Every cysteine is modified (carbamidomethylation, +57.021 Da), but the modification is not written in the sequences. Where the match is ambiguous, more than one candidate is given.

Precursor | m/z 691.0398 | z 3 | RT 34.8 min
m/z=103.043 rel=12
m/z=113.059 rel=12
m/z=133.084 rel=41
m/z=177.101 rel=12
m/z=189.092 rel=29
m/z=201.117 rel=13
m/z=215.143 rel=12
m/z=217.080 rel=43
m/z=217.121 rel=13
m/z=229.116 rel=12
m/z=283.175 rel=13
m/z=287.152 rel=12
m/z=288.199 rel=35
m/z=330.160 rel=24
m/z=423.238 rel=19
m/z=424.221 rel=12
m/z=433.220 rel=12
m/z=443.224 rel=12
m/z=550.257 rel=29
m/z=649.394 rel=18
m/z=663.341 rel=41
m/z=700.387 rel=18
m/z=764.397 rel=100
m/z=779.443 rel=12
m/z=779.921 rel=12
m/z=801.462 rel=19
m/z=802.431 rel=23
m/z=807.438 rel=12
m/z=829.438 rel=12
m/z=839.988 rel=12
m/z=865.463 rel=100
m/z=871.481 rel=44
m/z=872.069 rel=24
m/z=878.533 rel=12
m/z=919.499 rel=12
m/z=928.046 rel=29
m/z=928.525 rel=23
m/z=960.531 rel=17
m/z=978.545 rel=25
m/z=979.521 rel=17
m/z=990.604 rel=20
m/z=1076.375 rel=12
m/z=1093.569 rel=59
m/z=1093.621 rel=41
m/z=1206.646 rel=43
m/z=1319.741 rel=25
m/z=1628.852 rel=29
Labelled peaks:
* 288.199 = y2 +LR
* 550.257 = y4 +M[+15.9949]D
* 663.341 = y5 +I
* 764.397 = y6 +T
* 433.220 = y7^2+ +T
* 1319.741 = y11
* 1628.852 = y14 +ATH
* 871.481 = y15^2+ +I
* 217.080 = b2 +SE
* 330.160 = b3 +I
* 865.463 = b8
* 978.545 = b9 +I
* 1093.569 = b10 +D
* 1206.646 = b11 +L
* 700.387 = y6-CH4SO
* 919.499 = y16-NH3^2+
* 424.221 = b8-H2O^2+
* 960.531 = b9-H2O
* 201.117 = internal ID-CO
* 229.116 = internal ID
Candidate sequences:
1. SEIIATHLIDLTTIM[+15.9949]DLR, 99%
Mods: oxidation on M15
Elemental formula: C90H155N23O30S
Precursor mass error: -2.7 ppm
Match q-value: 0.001
From protein: C2 domain-containing protein (T265_08582, A0A074ZD10)
Location: 291-308

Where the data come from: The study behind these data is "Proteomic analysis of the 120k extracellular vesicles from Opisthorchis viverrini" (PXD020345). Sample source (organism): Opisthorchis viverrini. Sample conditions: material: 120k extracellular vesicles from adult worm excretory/secretory products; medium: RPMI 1640 with 1% glucose; extract: intravesicular cargo proteins (sonication release); fraction: gel slice 1. Digest: trypsin. These spectra were measured on TripleTOF 6600.